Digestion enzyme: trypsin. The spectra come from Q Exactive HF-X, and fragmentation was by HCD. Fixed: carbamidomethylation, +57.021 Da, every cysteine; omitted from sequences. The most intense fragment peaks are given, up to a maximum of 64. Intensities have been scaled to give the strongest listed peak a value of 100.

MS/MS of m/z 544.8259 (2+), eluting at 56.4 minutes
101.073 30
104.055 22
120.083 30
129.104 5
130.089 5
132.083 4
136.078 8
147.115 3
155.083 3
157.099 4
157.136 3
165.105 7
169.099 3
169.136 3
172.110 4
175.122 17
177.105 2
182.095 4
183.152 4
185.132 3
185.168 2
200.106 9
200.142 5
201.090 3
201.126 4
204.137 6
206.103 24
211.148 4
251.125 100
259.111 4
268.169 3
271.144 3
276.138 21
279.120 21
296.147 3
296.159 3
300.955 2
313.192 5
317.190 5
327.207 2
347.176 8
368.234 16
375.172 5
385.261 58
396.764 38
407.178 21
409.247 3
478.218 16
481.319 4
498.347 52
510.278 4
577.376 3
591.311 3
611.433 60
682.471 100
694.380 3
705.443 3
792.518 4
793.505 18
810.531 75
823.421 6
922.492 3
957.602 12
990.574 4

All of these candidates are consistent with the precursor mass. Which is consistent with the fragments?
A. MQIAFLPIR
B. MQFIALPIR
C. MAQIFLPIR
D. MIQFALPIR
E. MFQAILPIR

It is E, MFQAILPIR.

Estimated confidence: near certain
Labelled peaks:
| m/z | ion |
|---|---|
| 101.073 | Imm-Q |
| 104.055 | Imm-M |
| 120.083 | Imm-F |
| 157.136 | int. AI-CO |
| 172.110 | int. QA-CO |
| 175.122 | y(1) |
| 183.152 | int. LP-CO |
| 185.132 | int. AI |
| 200.106 | int. QA |
| 211.148 | int. LP |
| 251.125 | a(2) |
| 276.138 | int. FQ |
| 279.120 | b(2) |
| 313.192 | int. QAI |
| 347.176 | int. FQA |
| 368.234 | y(3)-NH3 |
| 385.261 | y(3) |
| 407.178 | b(3) |
| 478.218 | b(4) |
| 481.319 | y(4)-NH3 |
| 498.347 | y(4) |
| 611.433 | y(5) |
| 682.471 | y(6) |
| 793.505 | y(7)-NH3 |
| 810.531 | y(7) |
| 957.602 | y(8) |